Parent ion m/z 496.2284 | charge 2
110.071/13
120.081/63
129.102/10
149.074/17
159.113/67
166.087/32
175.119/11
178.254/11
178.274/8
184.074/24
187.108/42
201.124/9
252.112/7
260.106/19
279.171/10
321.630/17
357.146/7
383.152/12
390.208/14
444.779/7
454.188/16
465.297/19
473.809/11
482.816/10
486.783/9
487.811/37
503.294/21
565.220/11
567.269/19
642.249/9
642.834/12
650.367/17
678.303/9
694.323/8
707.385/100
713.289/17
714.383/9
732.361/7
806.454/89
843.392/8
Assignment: MQMNHALF [fairly confident]
Calculated monoisotopic mass: 990.4415 Da | Cleavages seen: 4 of 7 | Protein: 1-phosphatidylinositol 4,5-bisphosphate phosphodiesterase gamma-2 (PLCG2, P16885) | Protein positions: 1021-1028 | Order not fixed by the main ion series: M1-Q2, M3-H5
Annotated peaks:
110.071/13 (imm(H))
120.081/63 (imm(F))
129.102/10 (n/a)
149.074/17 (n/a)
159.113/67 (n/a)
166.087/32 (y1)
175.119/11 (n/a)
178.254/11 (n/a)
178.274/8 (n/a)
184.074/24 (n/a)
187.108/42 (n/a)
201.124/9 (n/a)
252.112/7 (n/a)
260.106/19 (b2)
279.171/10 (y2)
321.630/17 (b5++)
357.146/7 (b6++)
383.152/12 (int. MNH)
390.208/14 (n/a)
444.779/7 (n/a)
454.188/16 (int. MNHA)
465.297/19 (n/a)
473.809/11 (n/a)
482.816/10 (n/a)
486.783/9 (n/a)
487.811/37 (n/a)
503.294/21 (n/a)
565.220/11 (n/a)
567.269/19 (n/a)
642.249/9 (b5)
642.834/12 (n/a)
650.367/17 (n/a)
678.303/9 (n/a)
694.323/8 (n/a)
707.385/100 (n/a)
713.289/17 (b6)
714.383/9 (n/a)
732.361/7 (y6)
806.454/89 (n/a)
843.392/8 (y7-NH3)

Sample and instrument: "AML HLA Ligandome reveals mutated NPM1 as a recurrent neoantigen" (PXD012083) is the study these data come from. This sample is of Homo sapiens origin. Conditions of this sample: clinical group: acute myeloid leukemia; extract: HLA-bound peptides (immunoprecipitation). These are peptides measured without any protease digest. The method of fragmentation was HCD.